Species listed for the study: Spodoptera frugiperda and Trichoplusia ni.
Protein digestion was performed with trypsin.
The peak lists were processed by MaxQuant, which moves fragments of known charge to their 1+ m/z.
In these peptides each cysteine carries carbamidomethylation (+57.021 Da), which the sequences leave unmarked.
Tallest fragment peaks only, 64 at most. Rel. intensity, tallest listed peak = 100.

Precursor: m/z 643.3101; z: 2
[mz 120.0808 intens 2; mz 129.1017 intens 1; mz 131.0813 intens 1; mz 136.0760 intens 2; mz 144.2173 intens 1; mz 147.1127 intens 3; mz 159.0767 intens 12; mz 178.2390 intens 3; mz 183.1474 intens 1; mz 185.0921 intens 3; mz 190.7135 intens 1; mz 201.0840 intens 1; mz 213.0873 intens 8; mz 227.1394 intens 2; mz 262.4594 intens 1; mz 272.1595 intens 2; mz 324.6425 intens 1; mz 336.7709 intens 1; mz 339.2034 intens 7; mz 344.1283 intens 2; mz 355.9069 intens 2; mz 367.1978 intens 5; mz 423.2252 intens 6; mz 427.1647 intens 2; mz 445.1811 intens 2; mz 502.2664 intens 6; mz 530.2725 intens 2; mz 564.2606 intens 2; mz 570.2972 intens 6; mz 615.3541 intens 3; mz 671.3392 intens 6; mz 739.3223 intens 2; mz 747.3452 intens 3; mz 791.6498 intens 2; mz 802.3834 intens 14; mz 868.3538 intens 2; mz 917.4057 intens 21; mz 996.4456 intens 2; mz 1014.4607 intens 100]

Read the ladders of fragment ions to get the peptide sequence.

Since the precursor at m/z 643.3101 has charge 2+, its neutral mass is 1284.606 Da.

y series, C-terminal end first, starting from the mass of water plus a proton (19.018):
y1 147.1127: +128.0949 = K
y3 423.2252: +276.1125 = a gap that could be E + F
y4 570.2972: +147.0720 = F
y5 671.3392: +101.0420 = T
y6 802.3834: +131.0442 = M
y7 917.4057: +115.0223 = D
y8 1014.4607: +97.0550 = P
Delta (MH+ - last y): 271.15 = a gap (residues unknown)

b series, reading in from the N-terminus, initial value a proton (1.007):
b2 159.0767: +158.0694 = a gap that could be A + S, or G + T
b3 272.1595: +113.0828 = L/I

Sequence with mass gaps: <158.0694>LPDMTF<276.1125>K. L is written for L/I.

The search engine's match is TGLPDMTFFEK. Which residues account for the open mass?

158.0694 = TG (calculated 158.069)
276.1125 = FE (calculated 276.111)
Peptide mass: 1284.606 Da (calculated).

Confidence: almost certain
Fragment assignments:
147.1127	y1
423.2252	y3
570.2972	y4
671.3392	y5
802.3834	y6
917.4057	y7
1014.4607	y8
159.0767	b2
272.1595	b3
129.1017	y1-H2O
996.4456	y8-H2O
131.0813	a2
185.0921	internal PD-CO
213.0873	internal PD
344.1283	internal PDM
120.0808	imm F